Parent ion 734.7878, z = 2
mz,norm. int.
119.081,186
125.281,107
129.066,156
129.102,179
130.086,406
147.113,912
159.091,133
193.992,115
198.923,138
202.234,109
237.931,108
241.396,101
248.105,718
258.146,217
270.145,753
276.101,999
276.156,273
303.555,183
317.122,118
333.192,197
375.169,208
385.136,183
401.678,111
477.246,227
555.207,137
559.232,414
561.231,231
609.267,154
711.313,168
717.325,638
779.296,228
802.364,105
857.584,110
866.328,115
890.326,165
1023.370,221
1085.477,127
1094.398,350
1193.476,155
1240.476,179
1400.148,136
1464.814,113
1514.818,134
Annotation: 129.066 is internal AG; 129.102 is y1-H2O; 130.086 is y1-NH3; 147.113 is y1; 248.105 is a2; 258.146 is y2-H2O; 276.101 is b2; 276.156 is y2; 375.169 is b3; 555.207 is y5; 561.231 is b5; 779.296 is y7; 890.326 is y8-H2O; 1023.370 is y9; 1094.398 is y10; 1193.476 is y11
Suggested sequence: TC[Propionamide]VADESHAGC[Trioxidation]EK (very likely)
Modifications: propionamide on C2 and trioxidation on C11; Error: +0.3 ppm; Share of listed intensity explained: 52%; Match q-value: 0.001; From protein: Albumin (ALB, P02769); Protein's organism: Bos taurus; Measured neutral mass: 1467.561 Da

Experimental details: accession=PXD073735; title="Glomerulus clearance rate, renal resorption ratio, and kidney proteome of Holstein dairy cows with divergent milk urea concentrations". The sample was taken from Bos taurus. Sample details: strain: German Holstein; material: kidney cortex and medulla; medium: total mixed ration, 15% crude protein. Proteolysis: trypsin. Acquired on Q Exactive HF.